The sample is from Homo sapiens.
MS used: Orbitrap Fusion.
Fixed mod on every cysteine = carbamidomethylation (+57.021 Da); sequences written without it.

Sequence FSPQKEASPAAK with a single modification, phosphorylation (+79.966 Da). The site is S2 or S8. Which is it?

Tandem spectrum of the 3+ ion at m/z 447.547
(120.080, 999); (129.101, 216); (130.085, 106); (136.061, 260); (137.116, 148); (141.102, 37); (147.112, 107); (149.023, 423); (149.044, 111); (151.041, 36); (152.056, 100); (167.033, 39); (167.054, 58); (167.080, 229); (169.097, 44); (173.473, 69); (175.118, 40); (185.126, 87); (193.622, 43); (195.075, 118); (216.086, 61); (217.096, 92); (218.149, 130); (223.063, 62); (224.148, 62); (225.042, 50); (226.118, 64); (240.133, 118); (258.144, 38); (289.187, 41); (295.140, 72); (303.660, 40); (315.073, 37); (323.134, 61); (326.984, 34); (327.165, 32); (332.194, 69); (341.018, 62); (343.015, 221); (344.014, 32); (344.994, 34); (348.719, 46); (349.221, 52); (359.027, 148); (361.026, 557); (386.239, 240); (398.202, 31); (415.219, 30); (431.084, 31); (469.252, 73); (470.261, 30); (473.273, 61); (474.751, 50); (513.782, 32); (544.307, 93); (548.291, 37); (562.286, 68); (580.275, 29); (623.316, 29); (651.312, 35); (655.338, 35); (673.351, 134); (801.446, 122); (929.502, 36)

Ion evidence (y6 at 544.307, y7 at 673.351 and y8 at 801.446) fits S2, not S8. The site of modification is S2; the peptide is FS[Phospho]PQKEASPAAK.

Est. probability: 99%
Assignments: 120.080 (imm(F)) | 386.239 (y4) | 129.101 (y1-H2O) | 673.351 (y7) | 218.149 (y2) | 801.446 (y8) | 240.133 (int(PAA)) | 147.112 (y1) | 130.085 (y1-NH3) | 544.307 (y6) | 217.096 (b2-H3PO4) | 473.273 (y5) | 193.622 (y4++) | 289.187 (y3) | 548.291 (y11-H3PO4++) | 315.073 (b2) | 929.502 (y9) | 655.338 (y7-H2O) | 513.782 (y10++) | 327.165 (int(ASPA))